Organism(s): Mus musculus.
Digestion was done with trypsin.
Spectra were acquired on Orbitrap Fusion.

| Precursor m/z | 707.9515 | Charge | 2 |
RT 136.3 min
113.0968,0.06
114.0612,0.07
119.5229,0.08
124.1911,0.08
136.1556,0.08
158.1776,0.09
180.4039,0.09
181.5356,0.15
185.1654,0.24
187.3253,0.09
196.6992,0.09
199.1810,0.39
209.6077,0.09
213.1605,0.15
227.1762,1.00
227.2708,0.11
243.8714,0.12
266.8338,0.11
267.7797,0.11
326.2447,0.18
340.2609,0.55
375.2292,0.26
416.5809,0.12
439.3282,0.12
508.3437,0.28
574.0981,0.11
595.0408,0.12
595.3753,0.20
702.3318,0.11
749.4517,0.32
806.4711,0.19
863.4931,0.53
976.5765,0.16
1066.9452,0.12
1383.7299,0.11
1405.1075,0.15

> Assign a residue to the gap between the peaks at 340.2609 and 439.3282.
Spacing 99.0673 -> valine (V), residue mass 99.0684.

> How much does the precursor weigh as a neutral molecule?
1413.888 Da, i.e. (m/z − 1.00728) × 2.

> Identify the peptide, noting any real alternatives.
* IILVIGGPGSGK[+304.2071] (almost certain, 99%)

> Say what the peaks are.
227.1762: b2, 340.2609: b3, 863.4931: y7, 199.1810: a2, 749.4517: y5, 508.3437: y2, 185.1654: internal-LV-28, 595.3753: y3, 806.4711: y6, 326.2447: internal-ILV, 976.5765: y8, 213.1605: internal-LV, 439.3282: b4

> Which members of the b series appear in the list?
b2, b3 and b4.

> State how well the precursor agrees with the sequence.
Expected m/z 707.9513; deviation +0.3 ppm.